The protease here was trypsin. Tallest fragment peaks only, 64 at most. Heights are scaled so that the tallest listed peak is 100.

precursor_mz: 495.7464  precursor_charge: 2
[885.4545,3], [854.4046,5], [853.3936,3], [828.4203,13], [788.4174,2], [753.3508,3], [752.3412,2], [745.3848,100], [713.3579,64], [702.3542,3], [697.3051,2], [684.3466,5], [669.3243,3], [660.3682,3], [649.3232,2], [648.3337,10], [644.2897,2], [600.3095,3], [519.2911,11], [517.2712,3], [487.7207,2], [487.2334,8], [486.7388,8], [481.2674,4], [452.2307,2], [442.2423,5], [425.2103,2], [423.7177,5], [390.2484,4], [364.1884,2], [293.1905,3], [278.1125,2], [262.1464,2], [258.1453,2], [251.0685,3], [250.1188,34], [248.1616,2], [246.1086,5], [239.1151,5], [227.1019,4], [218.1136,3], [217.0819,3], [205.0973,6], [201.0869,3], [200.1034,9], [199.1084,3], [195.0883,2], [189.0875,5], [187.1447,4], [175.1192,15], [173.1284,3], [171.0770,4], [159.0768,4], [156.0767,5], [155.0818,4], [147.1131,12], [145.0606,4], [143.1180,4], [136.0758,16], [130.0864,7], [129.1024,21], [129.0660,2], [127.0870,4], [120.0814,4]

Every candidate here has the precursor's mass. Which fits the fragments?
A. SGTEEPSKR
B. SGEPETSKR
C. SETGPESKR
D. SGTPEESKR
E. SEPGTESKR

Option D: SGTPEESKR. Matched b and y ion counts: 7 for A, 5 for B, 5 for C, 9 for D and 5 for E.

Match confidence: confident, 99%
Annotation:
- 145.0606: b2
- 175.1192: y1
- 218.1136: a3
- 246.1086: b3
- 364.1884: y6-H2O^2+
- 390.2484: y3
- 423.7177: y7^2+
- 452.2307: y8^2+
- 486.7388: prec-H2O^2+
- 487.2334: prec-NH3^2+
- 519.2911: y4
- 648.3337: y5
- 745.3848: y6
- 828.4203: y7-H2O
- 885.4545: y8-H2O